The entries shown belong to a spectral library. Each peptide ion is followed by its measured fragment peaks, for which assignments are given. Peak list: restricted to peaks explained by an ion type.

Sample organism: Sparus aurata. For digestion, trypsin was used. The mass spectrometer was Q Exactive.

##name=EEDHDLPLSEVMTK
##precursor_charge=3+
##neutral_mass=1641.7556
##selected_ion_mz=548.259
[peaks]
mz=129.1019 | height=52 | id=y1-H2O
mz=130.0860 | height=27 | id=y1-NH3
mz=147.1123 | height=57 | id=y1
mz=248.1598 | height=56 | id=y2
mz=316.1492 | height=28 | id=internal SEV
mz=379.1999 | height=36 | id=y3
mz=478.2682 | height=26 | id=y4
mz=493.1664 | height=21 | id=b4-H2O
mz=608.1928 | height=100 | id=b5-H2O
mz=626.2034 | height=44 | id=b5
mz=694.3437 | height=86 | id=y6
mz=721.2754 | height=56 | id=b6-H2O
mz=739.2858 | height=80 | id=b6
mz=807.4291 | height=23 | id=y7
$$$$
Confidence: almost certain